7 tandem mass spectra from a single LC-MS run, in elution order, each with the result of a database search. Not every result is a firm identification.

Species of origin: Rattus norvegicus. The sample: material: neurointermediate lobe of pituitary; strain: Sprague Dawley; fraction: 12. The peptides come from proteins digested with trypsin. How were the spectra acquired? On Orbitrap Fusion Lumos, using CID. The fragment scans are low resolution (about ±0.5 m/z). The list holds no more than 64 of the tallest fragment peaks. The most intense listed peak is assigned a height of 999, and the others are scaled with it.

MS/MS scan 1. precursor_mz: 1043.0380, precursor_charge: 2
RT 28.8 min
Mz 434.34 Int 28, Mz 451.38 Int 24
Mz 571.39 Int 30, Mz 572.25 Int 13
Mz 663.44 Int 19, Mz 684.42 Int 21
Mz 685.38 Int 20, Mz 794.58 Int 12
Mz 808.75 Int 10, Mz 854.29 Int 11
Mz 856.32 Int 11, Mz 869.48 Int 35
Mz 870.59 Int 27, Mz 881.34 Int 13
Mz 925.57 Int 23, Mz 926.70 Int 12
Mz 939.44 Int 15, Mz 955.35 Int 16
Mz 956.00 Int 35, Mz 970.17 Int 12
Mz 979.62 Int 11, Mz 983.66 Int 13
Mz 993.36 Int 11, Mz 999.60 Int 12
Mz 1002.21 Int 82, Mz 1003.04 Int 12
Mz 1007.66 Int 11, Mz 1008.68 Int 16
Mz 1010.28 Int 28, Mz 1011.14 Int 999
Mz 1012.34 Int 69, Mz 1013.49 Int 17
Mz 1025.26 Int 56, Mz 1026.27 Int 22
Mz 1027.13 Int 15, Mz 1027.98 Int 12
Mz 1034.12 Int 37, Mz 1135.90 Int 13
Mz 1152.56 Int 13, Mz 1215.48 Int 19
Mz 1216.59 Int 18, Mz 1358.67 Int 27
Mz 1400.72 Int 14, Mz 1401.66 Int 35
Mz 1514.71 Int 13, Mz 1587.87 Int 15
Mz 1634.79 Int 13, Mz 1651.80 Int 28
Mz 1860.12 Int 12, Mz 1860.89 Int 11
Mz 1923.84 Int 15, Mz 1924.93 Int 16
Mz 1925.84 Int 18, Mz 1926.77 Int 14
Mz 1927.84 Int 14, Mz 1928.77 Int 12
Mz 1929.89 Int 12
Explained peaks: {"451.38": "y1 +K[+304.2071]", "571.39": "b2 +[+304.2071]-EH", "684.42": "b3 +L", "869.48": "b5 +GQ", "572.25": "b2 13C"}
ID: [+304.2071]-EHLGQGSSQEM[+15.9949]EK[+304.2071] selected as M+1
Certainty: 0.55
Alternative assignments: [+304.2071]-EHLGQGSSQ[+0.9840]EM[+15.9949]EK[+304.2071] 0.20
Either deamidation, or the instrument picked a heavier isotope.
Observed mass: 2084.061 Da (M+1 peak)

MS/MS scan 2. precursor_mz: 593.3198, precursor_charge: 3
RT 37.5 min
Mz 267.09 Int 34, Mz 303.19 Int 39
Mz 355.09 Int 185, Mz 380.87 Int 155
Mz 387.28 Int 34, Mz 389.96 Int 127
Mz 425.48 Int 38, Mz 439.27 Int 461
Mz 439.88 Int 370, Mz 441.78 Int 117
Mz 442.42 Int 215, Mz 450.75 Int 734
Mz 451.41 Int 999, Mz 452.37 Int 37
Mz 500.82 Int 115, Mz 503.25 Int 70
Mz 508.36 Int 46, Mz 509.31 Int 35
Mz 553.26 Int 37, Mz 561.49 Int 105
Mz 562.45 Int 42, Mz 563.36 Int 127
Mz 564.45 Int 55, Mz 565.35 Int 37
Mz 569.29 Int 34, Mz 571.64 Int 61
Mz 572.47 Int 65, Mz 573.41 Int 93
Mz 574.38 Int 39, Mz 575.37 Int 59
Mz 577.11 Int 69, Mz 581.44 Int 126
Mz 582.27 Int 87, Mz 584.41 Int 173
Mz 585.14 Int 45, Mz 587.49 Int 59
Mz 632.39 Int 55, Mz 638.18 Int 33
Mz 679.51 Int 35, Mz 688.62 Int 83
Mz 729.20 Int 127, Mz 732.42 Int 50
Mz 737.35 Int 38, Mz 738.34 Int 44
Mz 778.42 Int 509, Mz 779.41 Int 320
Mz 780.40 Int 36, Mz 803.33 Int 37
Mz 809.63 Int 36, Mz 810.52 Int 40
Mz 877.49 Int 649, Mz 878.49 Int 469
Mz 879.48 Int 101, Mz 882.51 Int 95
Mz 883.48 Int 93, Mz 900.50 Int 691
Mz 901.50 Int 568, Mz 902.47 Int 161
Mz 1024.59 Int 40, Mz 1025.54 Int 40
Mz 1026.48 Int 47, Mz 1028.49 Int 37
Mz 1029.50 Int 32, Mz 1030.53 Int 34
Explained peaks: {"303.19": "y2 +QR", "503.25": "y4 +TV", "732.42": "y6 +TQ", "803.33": "y7 +A", "900.50": "y8 +P", "450.75": "y8++", "563.36": "b2 +[+304.2071]-EE", "778.42": "b4 +SQ", "389.96": "b4++", "877.49": "b5 +V", "439.27": "b5++", "688.62": "b10++", "882.51": "y8-H2O", "441.78": "y8-H2O++", "632.39": "b3-H2O", "729.20": "b11-H2O++", "779.41": "b4 13C", "878.49": "b5 13C"}
ID: [+304.2071]-EESQVPATQTVQR selected as M+1
Certainty: 0.99
Observed mass: 1776.938 Da (M+1 peak)

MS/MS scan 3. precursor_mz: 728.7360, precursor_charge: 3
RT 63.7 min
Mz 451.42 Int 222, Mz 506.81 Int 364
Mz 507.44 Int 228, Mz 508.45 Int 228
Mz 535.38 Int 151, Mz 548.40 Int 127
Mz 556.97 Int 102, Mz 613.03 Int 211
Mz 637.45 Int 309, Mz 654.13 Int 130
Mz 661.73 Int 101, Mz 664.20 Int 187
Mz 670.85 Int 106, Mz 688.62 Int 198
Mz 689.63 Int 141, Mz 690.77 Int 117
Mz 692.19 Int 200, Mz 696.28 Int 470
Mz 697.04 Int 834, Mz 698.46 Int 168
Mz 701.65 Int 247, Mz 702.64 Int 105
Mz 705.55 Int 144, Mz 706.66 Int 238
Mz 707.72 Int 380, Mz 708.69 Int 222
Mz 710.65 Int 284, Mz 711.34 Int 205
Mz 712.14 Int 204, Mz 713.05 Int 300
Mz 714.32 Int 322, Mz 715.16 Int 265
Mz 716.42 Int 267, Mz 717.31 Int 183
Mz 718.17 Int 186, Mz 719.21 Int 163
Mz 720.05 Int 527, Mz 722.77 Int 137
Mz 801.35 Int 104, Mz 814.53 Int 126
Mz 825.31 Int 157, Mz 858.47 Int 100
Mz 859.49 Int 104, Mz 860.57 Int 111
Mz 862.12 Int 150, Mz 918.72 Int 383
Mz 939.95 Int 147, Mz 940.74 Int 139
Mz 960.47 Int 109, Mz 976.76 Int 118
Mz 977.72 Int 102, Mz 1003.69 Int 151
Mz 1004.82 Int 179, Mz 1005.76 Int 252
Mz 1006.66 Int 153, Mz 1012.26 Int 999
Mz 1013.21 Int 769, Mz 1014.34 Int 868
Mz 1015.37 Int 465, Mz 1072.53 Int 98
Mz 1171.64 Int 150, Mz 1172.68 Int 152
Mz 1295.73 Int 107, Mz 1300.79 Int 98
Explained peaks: {"535.38": "y4", "664.20": "y5 +E", "801.35": "y6 +H", "858.47": "y7 +G", "1072.53": "y9 +LT", "1171.64": "y10 +V", "506.81": "b3++ +[+304.2071]-C[+57.0215]K[+304.2071]D", "613.03": "b5++ +VL", "692.19": "b7++ +TG", "825.31": "b9++ +HE", "637.45": "b11+++ +FN"}
ID: [+304.2071]-C[+57.0215]K[+304.2071]DVLTGHEFNVR selected as M+1
Certainty: 0.99
Observed mass: 2183.186 Da (M+1 peak)

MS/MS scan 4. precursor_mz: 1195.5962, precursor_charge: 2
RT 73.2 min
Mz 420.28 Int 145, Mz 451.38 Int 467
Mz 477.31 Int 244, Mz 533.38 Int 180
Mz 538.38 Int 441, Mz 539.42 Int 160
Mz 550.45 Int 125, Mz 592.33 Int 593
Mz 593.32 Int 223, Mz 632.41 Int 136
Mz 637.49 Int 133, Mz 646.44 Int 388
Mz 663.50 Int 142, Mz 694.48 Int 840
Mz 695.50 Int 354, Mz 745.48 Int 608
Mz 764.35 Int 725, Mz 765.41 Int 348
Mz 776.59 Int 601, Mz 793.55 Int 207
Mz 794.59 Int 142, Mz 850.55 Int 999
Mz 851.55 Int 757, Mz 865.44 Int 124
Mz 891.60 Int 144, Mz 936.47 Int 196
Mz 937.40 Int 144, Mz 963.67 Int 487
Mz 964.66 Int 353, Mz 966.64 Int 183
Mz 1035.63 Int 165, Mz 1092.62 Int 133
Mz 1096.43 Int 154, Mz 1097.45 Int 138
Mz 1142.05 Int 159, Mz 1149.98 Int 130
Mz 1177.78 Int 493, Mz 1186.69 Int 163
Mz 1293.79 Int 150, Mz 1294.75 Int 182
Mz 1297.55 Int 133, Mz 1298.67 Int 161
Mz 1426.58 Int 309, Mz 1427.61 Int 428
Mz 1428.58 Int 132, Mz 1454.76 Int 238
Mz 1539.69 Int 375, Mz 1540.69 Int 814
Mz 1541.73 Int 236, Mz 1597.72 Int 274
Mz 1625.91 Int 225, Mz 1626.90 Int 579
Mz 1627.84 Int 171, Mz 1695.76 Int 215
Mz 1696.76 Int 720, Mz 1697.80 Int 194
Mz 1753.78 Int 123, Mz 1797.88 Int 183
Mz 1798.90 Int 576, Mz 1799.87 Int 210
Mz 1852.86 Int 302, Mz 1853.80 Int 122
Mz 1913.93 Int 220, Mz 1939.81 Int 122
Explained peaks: {"451.38": "y1 +K[+304.2071]", "538.38": "y2 +S", "637.49": "y3 +V", "694.48": "y4 +G", "793.55": "y5 +V", "850.55": "y6 +G", "963.67": "y7 +I", "1092.62": "y8 +E", "1293.79": "y10 +SN", "1625.91": "y13 +TAC[+57.0215]", "1797.88": "y15 +GD", "477.31": "b2 +[+304.2071]-GD", "592.33": "b3 +N[+0.9840]", "764.35": "b5 +GD", "865.44": "b6 +T", "936.47": "b7 +A", "1096.43": "b8 +C[+57.0215]", "1297.55": "b10 +SN", "1426.58": "b11 +E", "1539.69": "b12 +I", "1695.76": "b14 +GV", "632.41": "b4-NH3", "539.42": "y2 13C", "593.32": "b3 13C", "695.50": "y4 13C", "765.41": "b5 13C", "937.40": "b7 13C", "964.66": "y7 13C"}
ID: [+304.2071]-GDN[+0.9840]GDTAC[+57.0215]SNEIGVGVSK[+304.2071] selected as M+1
Certainty: 0.90
Observed mass: 2389.178 Da (M+1 peak)

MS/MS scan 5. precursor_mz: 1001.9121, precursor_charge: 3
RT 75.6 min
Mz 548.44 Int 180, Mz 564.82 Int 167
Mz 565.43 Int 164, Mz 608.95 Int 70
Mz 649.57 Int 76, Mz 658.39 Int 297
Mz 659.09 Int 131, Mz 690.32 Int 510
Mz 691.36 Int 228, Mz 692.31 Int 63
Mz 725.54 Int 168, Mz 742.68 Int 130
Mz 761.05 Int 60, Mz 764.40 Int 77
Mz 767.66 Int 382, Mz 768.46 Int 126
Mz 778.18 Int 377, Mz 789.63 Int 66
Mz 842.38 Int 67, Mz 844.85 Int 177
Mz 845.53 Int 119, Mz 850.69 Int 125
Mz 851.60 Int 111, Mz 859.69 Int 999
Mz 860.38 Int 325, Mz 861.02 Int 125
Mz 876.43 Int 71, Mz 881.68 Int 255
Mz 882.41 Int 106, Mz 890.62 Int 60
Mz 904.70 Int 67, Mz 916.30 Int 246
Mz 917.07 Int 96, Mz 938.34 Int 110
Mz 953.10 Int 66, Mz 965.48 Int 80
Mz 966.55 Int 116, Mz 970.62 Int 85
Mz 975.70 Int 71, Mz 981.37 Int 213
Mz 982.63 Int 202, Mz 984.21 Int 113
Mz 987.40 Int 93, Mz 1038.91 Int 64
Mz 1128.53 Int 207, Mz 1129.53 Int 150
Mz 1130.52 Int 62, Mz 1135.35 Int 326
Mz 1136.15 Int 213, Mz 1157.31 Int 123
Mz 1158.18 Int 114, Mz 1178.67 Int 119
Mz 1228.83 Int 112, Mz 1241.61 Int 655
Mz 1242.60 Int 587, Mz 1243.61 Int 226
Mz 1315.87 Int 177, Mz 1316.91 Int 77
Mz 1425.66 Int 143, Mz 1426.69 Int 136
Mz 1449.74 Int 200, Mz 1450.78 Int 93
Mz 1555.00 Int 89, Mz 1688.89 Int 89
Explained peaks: {"548.44": "y2 +PK[+304.2071]", "764.40": "y4 +SE", "966.55": "y6 +TT", "1178.67": "y8 +PD", "1449.74": "y11 +PSS", "725.54": "y11++", "761.05": "y12++ +A", "1688.89": "y14 +PA", "844.85": "y14++", "850.69": "b2 +[+304.2071]-LK[+304.2071]", "608.95": "b6++", "1315.87": "b7 +V", "658.39": "b7++", "742.68": "b9++ +PA", "1555.00": "b10 +A", "778.18": "b10++", "1228.83": "b19++", "861.02": "b12-H2O++", "904.70": "b13-H2O++", "953.10": "b14-H2O++", "1316.91": "b7 13C", "1450.78": "y11 13C"}
ID: [+304.2071]-LK[+304.2071]PAPTVPAAPSSPDTTSEPK[+304.2071]
Certainty: 0.90
Observed mass: 3002.714 Da

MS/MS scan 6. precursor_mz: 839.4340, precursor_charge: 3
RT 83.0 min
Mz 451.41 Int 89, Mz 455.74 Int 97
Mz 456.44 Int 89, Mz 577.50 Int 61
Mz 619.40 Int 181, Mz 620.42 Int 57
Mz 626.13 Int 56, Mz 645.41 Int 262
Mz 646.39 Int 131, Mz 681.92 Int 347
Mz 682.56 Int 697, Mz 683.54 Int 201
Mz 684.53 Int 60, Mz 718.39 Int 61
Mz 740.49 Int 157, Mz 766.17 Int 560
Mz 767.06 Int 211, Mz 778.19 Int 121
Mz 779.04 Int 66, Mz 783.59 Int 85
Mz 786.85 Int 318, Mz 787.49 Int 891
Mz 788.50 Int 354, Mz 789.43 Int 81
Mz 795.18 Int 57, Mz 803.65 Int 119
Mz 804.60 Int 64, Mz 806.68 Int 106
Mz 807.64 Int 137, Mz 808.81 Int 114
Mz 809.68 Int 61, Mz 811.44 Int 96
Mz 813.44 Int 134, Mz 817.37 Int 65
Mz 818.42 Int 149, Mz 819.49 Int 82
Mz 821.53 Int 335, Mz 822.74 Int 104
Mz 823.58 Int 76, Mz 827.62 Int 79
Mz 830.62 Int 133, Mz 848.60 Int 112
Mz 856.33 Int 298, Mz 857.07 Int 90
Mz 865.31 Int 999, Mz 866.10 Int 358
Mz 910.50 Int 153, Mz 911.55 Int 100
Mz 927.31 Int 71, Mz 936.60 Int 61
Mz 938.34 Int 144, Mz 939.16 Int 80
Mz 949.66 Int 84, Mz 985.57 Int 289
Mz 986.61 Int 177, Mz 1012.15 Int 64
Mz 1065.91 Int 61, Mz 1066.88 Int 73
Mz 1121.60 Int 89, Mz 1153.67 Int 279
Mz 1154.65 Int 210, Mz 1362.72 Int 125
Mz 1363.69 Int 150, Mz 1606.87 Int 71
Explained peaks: {"451.41": "y3 +EFR", "645.41": "y5 +PP", "813.44": "y7 +PA", "910.50": "y8 +P", "455.74": "y8++", "1362.72": "y12", "681.92": "y12++", "766.17": "y14++ +PA", "865.31": "y16++ +PT", "619.40": "b3 +[+304.2071]-EAN", "787.49": "b5 +PA", "985.57": "b7 +PT", "1153.67": "b9 +PA", "577.50": "b9++", "626.13": "b10++ +P", "803.65": "b13++ +PEE", "807.64": "y15-H2O++", "620.42": "b3 13C", "646.39": "y5 13C", "788.50": "b5 13C", "911.55": "y8 13C", "986.61": "b7 13C", "1154.65": "b9 13C"}
ID: [+304.2071]-EANPAPTPAPPEEPPAPPEFR selected as M+1
Certainty: 0.90
Observed mass: 2515.280 Da (M+1 peak)

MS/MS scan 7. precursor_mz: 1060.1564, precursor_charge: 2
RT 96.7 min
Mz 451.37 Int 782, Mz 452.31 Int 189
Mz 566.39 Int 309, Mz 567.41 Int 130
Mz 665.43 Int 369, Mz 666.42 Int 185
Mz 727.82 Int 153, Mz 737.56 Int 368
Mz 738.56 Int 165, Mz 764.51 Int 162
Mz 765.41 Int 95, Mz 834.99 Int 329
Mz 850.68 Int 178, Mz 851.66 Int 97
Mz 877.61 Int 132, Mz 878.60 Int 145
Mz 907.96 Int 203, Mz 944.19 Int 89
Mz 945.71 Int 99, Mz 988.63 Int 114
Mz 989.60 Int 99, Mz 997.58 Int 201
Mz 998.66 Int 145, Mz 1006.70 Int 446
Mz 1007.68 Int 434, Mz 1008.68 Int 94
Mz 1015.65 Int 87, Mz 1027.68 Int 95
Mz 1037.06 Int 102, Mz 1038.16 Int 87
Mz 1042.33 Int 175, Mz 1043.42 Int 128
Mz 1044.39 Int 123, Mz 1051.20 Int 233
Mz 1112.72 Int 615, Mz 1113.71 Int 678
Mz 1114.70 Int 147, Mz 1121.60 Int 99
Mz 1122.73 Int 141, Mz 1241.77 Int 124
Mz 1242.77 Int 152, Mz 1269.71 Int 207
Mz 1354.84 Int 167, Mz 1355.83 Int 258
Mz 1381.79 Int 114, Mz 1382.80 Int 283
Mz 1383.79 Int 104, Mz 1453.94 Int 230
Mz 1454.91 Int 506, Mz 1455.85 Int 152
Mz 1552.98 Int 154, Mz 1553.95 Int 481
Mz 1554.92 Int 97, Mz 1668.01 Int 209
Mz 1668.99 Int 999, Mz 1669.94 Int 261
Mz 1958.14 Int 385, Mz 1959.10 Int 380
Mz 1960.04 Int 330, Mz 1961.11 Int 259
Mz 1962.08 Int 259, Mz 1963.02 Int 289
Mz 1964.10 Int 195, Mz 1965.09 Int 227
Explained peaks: {"451.37": "y1 +K[+304.2071]", "566.39": "y2 +D", "665.43": "y3 +V", "764.51": "y4 +V", "877.61": "y5 +L", "1006.70": "y6 +E", "1121.60": "y7 +D", "1381.79": "y9 +LF", "737.56": "b1 +[+304.2071]-K[+304.2071]", "850.68": "b2 +L", "997.58": "b3 +F", "1112.72": "b4 +D", "1241.77": "b5 +E", "1354.84": "b6 +L", "1453.94": "b7 +V", "1552.98": "b8 +V", "1668.01": "b9 +D", "834.99": "b9++", "988.63": "y6-H2O", "452.31": "y1 13C", "567.41": "y2 13C", "666.42": "y3 13C", "738.56": "b1 13C", "765.41": "y4 13C", "851.66": "b2 13C", "998.66": "b3 13C"}
ID: [+304.2071]-K[+304.2071]LFDELVVDK[+304.2071] selected as M+1
Certainty: 0.99
Observed mass: 2118.298 Da (M+1 peak)